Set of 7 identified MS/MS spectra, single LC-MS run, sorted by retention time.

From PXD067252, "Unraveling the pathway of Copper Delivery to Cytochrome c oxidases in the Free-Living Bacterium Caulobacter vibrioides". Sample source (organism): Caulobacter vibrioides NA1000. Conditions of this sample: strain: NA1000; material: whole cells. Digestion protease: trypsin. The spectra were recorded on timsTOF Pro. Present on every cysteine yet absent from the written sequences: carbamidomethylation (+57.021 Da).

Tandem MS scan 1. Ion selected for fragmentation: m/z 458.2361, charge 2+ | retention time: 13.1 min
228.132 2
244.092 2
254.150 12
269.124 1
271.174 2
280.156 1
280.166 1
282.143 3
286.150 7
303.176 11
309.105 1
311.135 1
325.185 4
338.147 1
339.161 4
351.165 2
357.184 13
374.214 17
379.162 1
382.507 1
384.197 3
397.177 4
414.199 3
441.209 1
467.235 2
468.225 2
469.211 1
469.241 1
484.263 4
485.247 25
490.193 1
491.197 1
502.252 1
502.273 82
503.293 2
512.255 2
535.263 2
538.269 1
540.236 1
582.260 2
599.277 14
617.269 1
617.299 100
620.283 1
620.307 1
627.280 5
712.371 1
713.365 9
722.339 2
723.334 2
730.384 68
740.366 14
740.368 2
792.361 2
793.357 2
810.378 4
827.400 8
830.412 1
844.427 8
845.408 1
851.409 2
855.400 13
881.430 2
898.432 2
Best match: ANLDQAQR
Assignment confidence: almost certain, 99%
Competing matches: n/a
Formula: C36H62N14O14
Mass error: +0.7 ppm
Backbone bonds with an ion: 6 of 7
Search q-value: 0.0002
Protein match: Intermediate filament-like cell shape determinant creS (creS, A0A0H3CD98)
Observed mass: 914.458 Da
Assignments:
228.132 2 int(NL)
244.092 2 int(DQ)
254.150 12 ?
269.124 1 ?
271.174 2 a3
280.156 1 ?
280.166 1 ?
282.143 3 b3-NH3
286.150 7 y2-NH3
303.176 11 y2
309.105 1 ?
311.135 1 ?
325.185 4 ?
338.147 1 ?
339.161 4 ?
351.165 2 ?
357.184 13 y3-NH3
374.214 17 y3
379.162 1 ?
382.507 1 ?
384.197 3 ?
397.177 4 ?
414.199 3 b4
441.209 1 ?
467.235 2 ?
468.225 2 ?
469.211 1 ?
469.241 1 ?
484.263 4 y4-H2O
485.247 25 y4-NH3
490.193 1 ?
491.197 1 ?
502.252 1 ?
502.273 82 y4
503.293 2 ?
512.255 2 ?
535.263 2 ?
538.269 1 ?
540.236 1 ?
582.260 2 ?
599.277 14 ?
617.269 1 ?
617.299 100 y5
620.283 1 ?
620.307 1 ?
627.280 5 ?
712.371 1 y6-H2O
713.365 9 ?
722.339 2 ?
723.334 2 ?
730.384 68 y6
740.366 14 ?
740.368 2 ?
792.361 2 ?
793.357 2 ?
810.378 4 ?
827.400 8 y7-NH3
830.412 1 ?
844.427 8 y7
845.408 1 ?
851.409 2 ?
855.400 13 ?
881.430 2 ?
898.432 2 ?

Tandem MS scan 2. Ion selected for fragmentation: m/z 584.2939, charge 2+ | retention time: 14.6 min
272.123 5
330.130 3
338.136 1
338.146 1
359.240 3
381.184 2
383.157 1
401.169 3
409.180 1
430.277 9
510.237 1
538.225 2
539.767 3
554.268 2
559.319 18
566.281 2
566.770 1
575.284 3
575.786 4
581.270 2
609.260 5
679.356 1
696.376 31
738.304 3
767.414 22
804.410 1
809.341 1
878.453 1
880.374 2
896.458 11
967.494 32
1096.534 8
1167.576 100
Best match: AEAEAHEAALR
Assignment confidence: almost certain, 99%
Competing matches: n/a
Formula: C48H78N16O18
Mass error: +4.5 ppm
Backbone bonds with an ion: 9 of 10
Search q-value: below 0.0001
Protein match: LysR-family transcriptional regulator (CCNA_01174, A0A0H3C7A7)
Observed mass: 1166.573 Da
Assignments:
272.123 5 b3
330.130 3 int(EAE)
338.136 1 ?
338.146 1 int(EAH)
359.240 3 y3
381.184 2 ?
383.157 1 b4-H2O
401.169 3 b4
409.180 1 int(AEAH)
430.277 9 y4
510.237 1 ?
538.225 2 ?
539.767 3 y10-H2O 2+
554.268 2 ?
559.319 18 y5
566.281 2 ?
566.770 1 ?
575.284 3 precursor-H2O 2+
575.786 4 precursor-H2O 2+ isotope
581.270 2 a6
609.260 5 b6
679.356 1 y6-NH3
696.376 31 y6
738.304 3 b7
767.414 22 y7
804.410 1 ?
809.341 1 b8
878.453 1 y8-H2O
880.374 2 b9
896.458 11 y8
967.494 32 y9
1096.534 8 y10
1167.576 100 precursor

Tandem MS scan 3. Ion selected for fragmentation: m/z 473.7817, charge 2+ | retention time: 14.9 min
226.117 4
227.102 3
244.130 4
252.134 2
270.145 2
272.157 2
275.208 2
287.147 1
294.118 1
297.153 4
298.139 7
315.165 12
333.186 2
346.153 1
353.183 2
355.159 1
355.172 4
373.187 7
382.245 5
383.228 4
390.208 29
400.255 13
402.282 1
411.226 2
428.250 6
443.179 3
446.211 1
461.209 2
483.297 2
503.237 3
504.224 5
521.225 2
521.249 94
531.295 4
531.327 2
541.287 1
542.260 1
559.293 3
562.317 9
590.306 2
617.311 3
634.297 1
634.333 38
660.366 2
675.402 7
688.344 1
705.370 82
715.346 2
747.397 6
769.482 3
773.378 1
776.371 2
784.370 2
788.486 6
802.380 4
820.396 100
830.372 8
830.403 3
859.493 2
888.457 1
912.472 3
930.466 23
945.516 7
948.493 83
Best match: SAIIATDKK
Assignment confidence: highly likely, 90%
Competing matches: n/a
Formula: C41H75N11O14
Mass error: -0.7 ppm
Backbone bonds with an ion: 4 of 8
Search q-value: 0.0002
Protein match: Myo-inositol-hexaphosphate 3-phosphohydrolase (CCNA_01353, A0A0H3C7P7)
Observed mass: 945.549 Da
Assignments:
226.117 4 ?
227.102 3 ?
244.130 4 ?
252.134 2 ?
270.145 2 ?
272.157 2 b3
275.208 2 y2
287.147 1 ?
294.118 1 ?
297.153 4 ?
298.139 7 ?
315.165 12 ?
333.186 2 ?
346.153 1 ?
353.183 2 ?
355.159 1 ?
355.172 4 ?
373.187 7 ?
382.245 5 ?
383.228 4 ?
390.208 29 ?
400.255 13 ?
402.282 1 ?
411.226 2 ?
428.250 6 ?
443.179 3 ?
446.211 1 ?
461.209 2 ?
483.297 2 ?
503.237 3 ?
504.224 5 ?
521.225 2 ?
521.249 94 ?
531.295 4 ?
531.327 2 ?
541.287 1 ?
542.260 1 ?
559.293 3 ?
562.317 9 y5
590.306 2 ?
617.311 3 ?
634.297 1 ?
634.333 38 ?
660.366 2 ?
675.402 7 y6
688.344 1 ?
705.370 82 ?
715.346 2 ?
747.397 6 ?
769.482 3 ?
773.378 1 ?
776.371 2 ?
784.370 2 ?
788.486 6 y7
802.380 4 ?
820.396 100 ?
830.372 8 ?
830.403 3 ?
859.493 2 ?
888.457 1 ?
912.472 3 ?
930.466 23 ?
945.516 7 ?
948.493 83 ?
Likely interfering peptide: KDAIMGTGR [z=2] - b2 244.130, b3 315.165, y3 333.186, y4 390.208, b4 428.250, y5 521.249, b5 559.293, y6 634.333, y7 705.370, y8 820.396

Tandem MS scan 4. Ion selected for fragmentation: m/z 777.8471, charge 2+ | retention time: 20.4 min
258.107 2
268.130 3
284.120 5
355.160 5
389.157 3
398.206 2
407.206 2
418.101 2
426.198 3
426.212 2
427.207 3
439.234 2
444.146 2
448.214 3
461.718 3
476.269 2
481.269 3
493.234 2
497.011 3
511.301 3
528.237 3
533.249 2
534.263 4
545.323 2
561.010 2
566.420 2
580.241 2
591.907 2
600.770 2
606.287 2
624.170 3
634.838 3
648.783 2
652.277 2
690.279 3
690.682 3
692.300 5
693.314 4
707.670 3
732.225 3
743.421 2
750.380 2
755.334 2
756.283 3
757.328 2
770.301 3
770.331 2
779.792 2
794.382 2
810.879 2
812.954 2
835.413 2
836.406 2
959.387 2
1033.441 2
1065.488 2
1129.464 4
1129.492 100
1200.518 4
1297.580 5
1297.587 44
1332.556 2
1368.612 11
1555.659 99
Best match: DAAPAPPENPM[Oxidation]SADR
Assignment confidence: highly likely, 90%
Competing matches: n/a
Formula: C63H99N19O25S
Mass error: +1.0 ppm
Backbone bonds with an ion: 6 of 14
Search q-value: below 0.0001
Protein match: Two-component receiver protein SpdR (spdR, A0A0H3C6B9)
Observed mass: 1553.680 Da
Assignments:
258.107 2 b3
268.130 3 ?
284.120 5 ?
355.160 5 b4
389.157 3 ?
398.206 2 ?
407.206 2 ?
418.101 2 ?
426.198 3 b5
426.212 2 ?
427.207 3 ?
439.234 2 ?
444.146 2 ?
448.214 3 y4
461.718 3 ?
476.269 2 ?
481.269 3 ?
493.234 2 ?
497.011 3 ?
511.301 3 ?
528.237 3 ?
533.249 2 ?
534.263 4 ?
545.323 2 ?
561.010 2 ?
566.420 2 ?
580.241 2 ?
591.907 2 ?
600.770 2 y11 2+
606.287 2 int(PAPPEN)
624.170 3 ?
634.838 3 ?
648.783 2 ?
652.277 2 ?
690.279 3 ?
690.682 3 ?
692.300 5 y6
693.314 4 ?
707.670 3 ?
732.225 3 ?
743.421 2 ?
750.380 2 ?
755.334 2 ?
756.283 3 ?
757.328 2 ?
770.301 3 ?
770.331 2 ?
779.792 2 ?
794.382 2 ?
810.879 2 ?
812.954 2 ?
835.413 2 ?
836.406 2 ?
959.387 2 ?
1033.441 2 ?
1065.488 2 y10-CH4SO
1129.464 4 ?
1129.492 100 y10
1200.518 4 y11
1297.580 5 ?
1297.587 44 y12
1332.556 2 ?
1368.612 11 y13
1555.659 99 ?

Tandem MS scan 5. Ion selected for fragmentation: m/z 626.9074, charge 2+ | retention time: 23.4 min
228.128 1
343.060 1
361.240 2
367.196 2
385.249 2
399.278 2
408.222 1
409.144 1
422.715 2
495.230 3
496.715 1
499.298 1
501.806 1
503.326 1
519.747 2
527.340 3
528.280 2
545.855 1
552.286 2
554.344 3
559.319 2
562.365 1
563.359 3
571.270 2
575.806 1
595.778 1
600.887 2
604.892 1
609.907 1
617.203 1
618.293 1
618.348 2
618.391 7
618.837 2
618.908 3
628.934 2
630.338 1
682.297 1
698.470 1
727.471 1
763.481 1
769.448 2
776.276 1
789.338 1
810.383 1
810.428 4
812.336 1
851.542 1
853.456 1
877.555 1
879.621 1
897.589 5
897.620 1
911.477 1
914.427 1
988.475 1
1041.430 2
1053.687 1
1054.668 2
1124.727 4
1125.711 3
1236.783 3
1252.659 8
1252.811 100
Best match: KAGVAVRPILTK
Assignment confidence: highly likely, 90%
Competing matches: n/a
Formula: C57H105N17O14
Mass error: -1.9 ppm
Backbone bonds with an ion: 6 of 11
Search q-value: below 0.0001
Protein match: Coenzyme A biosynthesis bifunctional protein CoaBC (coaBC, A0A0H3CEG5)
Observed mass: 1251.800 Da
Assignments:
228.128 1 ?
343.060 1 ?
361.240 2 y3
367.196 2 ?
385.249 2 ?
399.278 2 ?
408.222 1 ?
409.144 1 ?
422.715 2 ?
495.230 3 ?
496.715 1 ?
499.298 1 ?
501.806 1 ?
503.326 1 b10 2+
519.747 2 ?
527.340 3 y10 2+
528.280 2 ?
545.855 1 ?
552.286 2 ?
554.344 3 y5-NH3
559.319 2 ?
562.365 1 ?
563.359 3 ?
571.270 2 ?
575.806 1 ?
595.778 1 ?
600.887 2 ?
604.892 1 ?
609.907 1 ?
617.203 1 ?
618.293 1 ?
618.348 2 ?
618.391 7 precursor-NH3 2+
618.837 2 ?
618.908 3 ?
628.934 2 ?
630.338 1 ?
682.297 1 ?
698.470 1 ?
727.471 1 y6
763.481 1 ?
769.448 2 ?
776.276 1 ?
789.338 1 ?
810.383 1 ?
810.428 4 ?
812.336 1 ?
851.542 1 ?
853.456 1 ?
877.555 1 ?
879.621 1 ?
897.589 5 y8
897.620 1 ?
911.477 1 ?
914.427 1 ?
988.475 1 ?
1041.430 2 ?
1053.687 1 y10
1054.668 2 ?
1124.727 4 y11
1125.711 3 ?
1236.783 3 ?
1252.659 8 ?
1252.811 100 precursor

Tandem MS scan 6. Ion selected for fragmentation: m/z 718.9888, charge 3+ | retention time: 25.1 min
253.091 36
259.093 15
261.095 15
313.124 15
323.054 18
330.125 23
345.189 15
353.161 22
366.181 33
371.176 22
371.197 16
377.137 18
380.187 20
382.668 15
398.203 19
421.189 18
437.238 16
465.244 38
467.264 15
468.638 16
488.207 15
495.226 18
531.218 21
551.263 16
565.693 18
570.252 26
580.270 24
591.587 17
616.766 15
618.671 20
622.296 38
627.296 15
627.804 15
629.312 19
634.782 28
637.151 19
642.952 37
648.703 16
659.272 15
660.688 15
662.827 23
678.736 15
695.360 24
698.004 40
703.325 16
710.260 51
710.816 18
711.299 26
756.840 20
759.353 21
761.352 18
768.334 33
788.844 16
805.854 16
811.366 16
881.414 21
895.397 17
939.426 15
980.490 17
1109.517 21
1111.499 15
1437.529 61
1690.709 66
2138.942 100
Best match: IDHVDGMAVEEAEHQM[Oxidation]ATR
Assignment confidence: highly likely, 90%
Competing matches: n/a
Formula: C87H139N27O33S2
Mass error: -1.1 ppm
Backbone bonds with an ion: 7 of 18
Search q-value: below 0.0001
Protein match: Dehydrogenase with MaoC-like domain/dehydrogenase with MaoC-like domain (CCNA_03771, A0A0H3CE00)
Observed mass: 2153.945 Da
Assignments:
253.091 36 ?
259.093 15 ?
261.095 15 ?
313.124 15 ?
323.054 18 ?
330.125 23 ?
345.189 15 ?
353.161 22 ?
366.181 33 b3
371.176 22 y6-H2O 2+
371.197 16 ?
377.137 18 ?
380.187 20 y6 2+
382.668 15 ?
398.203 19 ?
421.189 18 ?
437.238 16 ?
465.244 38 b4
467.264 15 ?
468.638 16 ?
488.207 15 ?
495.226 18 ?
531.218 21 ?
551.263 16 ?
565.693 18 ?
570.252 26 ?
580.270 24 b5
591.587 17 ?
616.766 15 ?
618.671 20 ?
622.296 38 y5
627.296 15 ?
627.804 15 ?
629.312 19 ?
634.782 28 ?
637.151 19 ?
642.952 37 y17 3+
648.703 16 ?
659.272 15 ?
660.688 15 ?
662.827 23 ?
678.736 15 ?
695.360 24 y6-CH4SO
698.004 40 ?
703.325 16 ?
710.260 51 ?
710.816 18 ?
711.299 26 ?
756.840 20 ?
759.353 21 y6
761.352 18 ?
768.334 33 b7
788.844 16 ?
805.854 16 ?
811.366 16 ?
881.414 21 ?
895.397 17 y16 2+
939.426 15 ?
980.490 17 ?
1109.517 21 ?
1111.499 15 ?
1437.529 61 ?
1690.709 66 y15
2138.942 100 ?

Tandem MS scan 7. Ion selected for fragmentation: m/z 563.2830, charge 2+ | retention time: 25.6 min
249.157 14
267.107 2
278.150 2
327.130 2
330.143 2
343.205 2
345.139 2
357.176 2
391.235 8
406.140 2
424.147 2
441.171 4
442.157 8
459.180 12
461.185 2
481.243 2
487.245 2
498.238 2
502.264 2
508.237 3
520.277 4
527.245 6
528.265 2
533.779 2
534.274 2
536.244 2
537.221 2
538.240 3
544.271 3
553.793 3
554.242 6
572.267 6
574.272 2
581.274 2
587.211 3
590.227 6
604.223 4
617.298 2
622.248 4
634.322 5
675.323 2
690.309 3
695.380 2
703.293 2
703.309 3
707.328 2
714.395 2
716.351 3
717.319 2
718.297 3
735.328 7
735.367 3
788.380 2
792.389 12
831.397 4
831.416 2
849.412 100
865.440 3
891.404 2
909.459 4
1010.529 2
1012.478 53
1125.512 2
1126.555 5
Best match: IYGGTNEIMK
Assignment confidence: almost certain, 99%
Competing matches: n/a
Formula: C49H80N12O16S
Mass error: -1.9 ppm
Backbone bonds with an ion: 8 of 9
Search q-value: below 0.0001
Protein match: Acyl-[acyl-carrier-protein] dehydrogenase MbtN (CCNA_00077, A0A0H3C2N9)
Observed mass: 1124.551 Da
Assignments:
249.157 14 a2
267.107 2 ?
278.150 2 y2
327.130 2 int(TNE-H2O)
330.143 2 ?
343.205 2 ?
345.139 2 int(TNE)
357.176 2 int(NEI)
391.235 8 y3
406.140 2 ?
424.147 2 ?
441.171 4 ?
442.157 8 ?
459.180 12 ?
461.185 2 ?
481.243 2 ?
487.245 2 ?
498.238 2 ?
502.264 2 y4-H2O
508.237 3 ?
520.277 4 y4
527.245 6 ?
528.265 2 ?
533.779 2 ?
534.274 2 ?
536.244 2 ?
537.221 2 ?
538.240 3 ?
544.271 3 ?
553.793 3 ?
554.242 6 ?
572.267 6 ?
574.272 2 ?
581.274 2 ?
587.211 3 ?
590.227 6 ?
604.223 4 ?
617.298 2 y5-NH3
622.248 4 ?
634.322 5 y5
675.323 2 ?
690.309 3 ?
695.380 2 ?
703.293 2 ?
703.309 3 ?
707.328 2 ?
714.395 2 ?
716.351 3 ?
717.319 2 b7-H2O
718.297 3 b7-NH3
735.328 7 b7
735.367 3 y6
788.380 2 ?
792.389 12 y7
831.397 4 b8-NH3
831.416 2 ?
849.412 100 y8
865.440 3 ?
891.404 2 ?
909.459 4 ?
1010.529 2 ?
1012.478 53 y9
1125.512 2 ?
1126.555 5 ?